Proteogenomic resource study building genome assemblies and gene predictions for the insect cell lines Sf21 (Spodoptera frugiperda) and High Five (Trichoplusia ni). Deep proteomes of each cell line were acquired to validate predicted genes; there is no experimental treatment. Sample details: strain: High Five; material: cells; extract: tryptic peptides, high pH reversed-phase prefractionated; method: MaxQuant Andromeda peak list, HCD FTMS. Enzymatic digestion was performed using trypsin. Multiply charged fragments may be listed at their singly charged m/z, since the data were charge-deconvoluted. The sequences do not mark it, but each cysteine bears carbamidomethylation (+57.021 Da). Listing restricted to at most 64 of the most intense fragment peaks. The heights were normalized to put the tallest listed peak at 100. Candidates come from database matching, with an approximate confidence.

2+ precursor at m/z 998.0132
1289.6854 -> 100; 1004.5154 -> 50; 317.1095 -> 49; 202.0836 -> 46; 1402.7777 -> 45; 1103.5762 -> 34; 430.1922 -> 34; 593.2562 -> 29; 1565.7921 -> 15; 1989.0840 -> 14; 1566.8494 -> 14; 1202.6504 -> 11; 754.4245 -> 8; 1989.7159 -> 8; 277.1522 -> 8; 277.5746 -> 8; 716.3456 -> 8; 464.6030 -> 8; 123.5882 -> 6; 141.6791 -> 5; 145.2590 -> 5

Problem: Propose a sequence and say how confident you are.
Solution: NSDIYISVVSYTHQVAAK
P(correct): 0.99
Not ruled out: n/a

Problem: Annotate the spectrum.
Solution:
b2: 202.0836
int(IY): 277.1522
b3: 317.1095
b4: 430.1922
b5: 593.2562
y7: 754.4245
y9: 1004.5154
y10: 1103.5762
y11: 1202.6504
y12: 1289.6854
y13: 1402.7777

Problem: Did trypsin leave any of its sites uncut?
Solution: It has none.